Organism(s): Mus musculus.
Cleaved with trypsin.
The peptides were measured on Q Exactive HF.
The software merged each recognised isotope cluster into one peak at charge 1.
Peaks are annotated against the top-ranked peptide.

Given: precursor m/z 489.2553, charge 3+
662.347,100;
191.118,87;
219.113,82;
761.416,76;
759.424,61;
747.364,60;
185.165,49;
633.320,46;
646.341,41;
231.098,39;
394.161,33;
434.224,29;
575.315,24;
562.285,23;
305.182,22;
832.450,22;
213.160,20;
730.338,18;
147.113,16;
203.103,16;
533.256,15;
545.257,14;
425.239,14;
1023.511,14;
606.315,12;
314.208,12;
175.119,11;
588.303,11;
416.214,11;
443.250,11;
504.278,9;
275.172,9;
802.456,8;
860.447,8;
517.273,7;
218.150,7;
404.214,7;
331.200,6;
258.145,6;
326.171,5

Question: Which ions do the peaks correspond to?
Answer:
m/z 147.113: y1
m/z 218.150: y2
m/z 305.182: y3
m/z 434.224: y4
m/z 562.285: y5
m/z 633.320: y6
m/z 747.364: y7
m/z 860.447: y8
m/z 1023.511: y9
m/z 213.160: b2
m/z 314.208: b3
m/z 443.250: b4
m/z 606.315: b5
m/z 416.214: y4-H2O
m/z 545.257: y5-NH3
m/z 730.338: y7-NH3
m/z 425.239: b4-H2O
m/z 588.303: b5-H2O
m/z 185.165: a2
m/z 394.161: int TEY

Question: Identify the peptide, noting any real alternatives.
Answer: VITEYLNAQESAK
Confidence in the match: 0.99

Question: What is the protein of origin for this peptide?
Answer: Staphylococcal nuclease domain-containing protein 1 (Snd1, Q78PY7), residues 874 to 886.

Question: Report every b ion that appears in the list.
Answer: b2, b3, b4 and b5.

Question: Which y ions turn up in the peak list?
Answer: y1, y2, y3, y4, y5, y6, y7, y8 and y9.

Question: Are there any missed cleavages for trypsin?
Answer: It has none.